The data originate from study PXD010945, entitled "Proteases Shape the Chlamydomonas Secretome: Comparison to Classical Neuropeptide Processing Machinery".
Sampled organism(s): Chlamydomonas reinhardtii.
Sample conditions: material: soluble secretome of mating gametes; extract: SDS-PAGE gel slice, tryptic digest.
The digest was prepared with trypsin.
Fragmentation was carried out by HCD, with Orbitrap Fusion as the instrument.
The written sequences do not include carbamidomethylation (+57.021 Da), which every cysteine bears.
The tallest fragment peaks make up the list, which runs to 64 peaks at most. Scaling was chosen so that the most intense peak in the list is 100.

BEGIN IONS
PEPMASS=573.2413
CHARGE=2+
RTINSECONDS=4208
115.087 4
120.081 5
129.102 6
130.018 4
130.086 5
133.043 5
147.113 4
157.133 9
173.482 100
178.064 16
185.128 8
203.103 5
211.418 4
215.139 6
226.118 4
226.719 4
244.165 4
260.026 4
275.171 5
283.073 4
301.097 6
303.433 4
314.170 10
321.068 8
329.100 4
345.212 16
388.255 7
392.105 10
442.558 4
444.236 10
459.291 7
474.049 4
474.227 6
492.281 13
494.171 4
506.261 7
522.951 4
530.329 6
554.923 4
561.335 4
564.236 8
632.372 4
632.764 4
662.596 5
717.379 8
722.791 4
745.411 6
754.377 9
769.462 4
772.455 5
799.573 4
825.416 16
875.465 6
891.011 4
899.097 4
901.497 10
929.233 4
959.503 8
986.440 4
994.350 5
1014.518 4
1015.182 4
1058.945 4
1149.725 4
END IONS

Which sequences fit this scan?
CCAFDFPTK
ID confidence: high, 99%

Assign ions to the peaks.
mz,ion
120.081,immonium F
129.102,y1-H2O
130.086,y1-NH3
133.043,a1
147.113,y1
321.068,b2
345.212,y3
392.105,b3
492.281,y4
494.171,internal CAFD
564.236,precursor-H2O^2
754.377,y6
825.416,y7
Probably mixed in: LAELEEALQK/2 at m/z 572.32, with b2 185.128, y2 275.171, b3 314.170, y3 388.255, y4 459.291, y6 717.379, y8 959.503